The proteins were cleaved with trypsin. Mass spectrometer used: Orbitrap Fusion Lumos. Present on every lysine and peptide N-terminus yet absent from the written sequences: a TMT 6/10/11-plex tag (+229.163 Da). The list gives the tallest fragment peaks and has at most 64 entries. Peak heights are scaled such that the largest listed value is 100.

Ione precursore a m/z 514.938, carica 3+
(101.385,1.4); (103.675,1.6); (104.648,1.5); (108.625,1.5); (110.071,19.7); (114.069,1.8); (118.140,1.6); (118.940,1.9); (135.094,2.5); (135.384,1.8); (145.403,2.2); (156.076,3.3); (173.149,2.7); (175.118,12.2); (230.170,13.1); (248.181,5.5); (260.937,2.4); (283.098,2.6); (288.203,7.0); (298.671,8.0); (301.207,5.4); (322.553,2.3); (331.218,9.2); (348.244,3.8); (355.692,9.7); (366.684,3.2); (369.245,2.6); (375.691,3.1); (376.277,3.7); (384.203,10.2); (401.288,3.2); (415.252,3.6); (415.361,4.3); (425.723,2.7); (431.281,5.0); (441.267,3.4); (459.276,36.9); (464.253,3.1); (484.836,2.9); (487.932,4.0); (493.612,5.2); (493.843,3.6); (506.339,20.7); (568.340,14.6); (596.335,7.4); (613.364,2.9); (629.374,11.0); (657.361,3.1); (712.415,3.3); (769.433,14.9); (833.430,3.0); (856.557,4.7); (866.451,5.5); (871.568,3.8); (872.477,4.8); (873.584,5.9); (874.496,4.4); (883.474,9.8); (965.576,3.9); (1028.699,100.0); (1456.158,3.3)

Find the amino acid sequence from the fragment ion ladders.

Given a precursor m/z of 514.938 and a charge of 3+, the neutral mass equals 1541.792 Da.

y-ion series, C-terminus onward, starting at 19.018 (water plus a proton):
y1 175.118: +156.100 = R
y2 288.203: +113.085 = L/I
y3 401.288: +113.085 = L/I
y5 629.374: +228.086 = a gap (could be M + P, or N + N, in either order)
y7 833.430: +204.056 = a gap (could be C + T, or G + M(+15.99), in either order)
The gap from the last y ion to the whole peptide (MH+) is 709.37, which corresponds to residues left unassigned

b series, read from the N-terminus, starting from a proton (1.007):
b1 331.218: +330.211 = T with the terminal +229.16
b2 459.276: +128.058 = Q
b3 596.335: +137.059 = H

b 596.335 plus y 833.430 differs from the neutral mass plus two protons by 114.04 = N

That gives TQHN(204.056 Da)(228.086 Da)LLR; these steps do not settle the rest. Leu and Ile weigh the same, so both are written L.

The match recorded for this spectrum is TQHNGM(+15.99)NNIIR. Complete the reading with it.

GM(+15.99) weighs 204.057, for the gap of 204.056.
NN weighs 228.086, for the gap of 228.086.
The whole peptide comes to 1541.794 Da, against 1541.792 measured.

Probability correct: 99%
Ion assignments:
459.276,b2+
110.071,immonium H
769.433,y7-CH4SO+
568.340,a3+
230.170,cleaved tag
175.118,y1+
629.374,y5+
384.203,b5++
883.474,y8-CH4SO+
355.692,b4++
331.218,b1+
298.671,b3++
596.335,b3+
288.203,y2+
431.281,a2+
441.267,b2-H2O+
712.415,y6-CH4SO+
401.288,y3+
375.691,b5-NH3++
833.430,y7+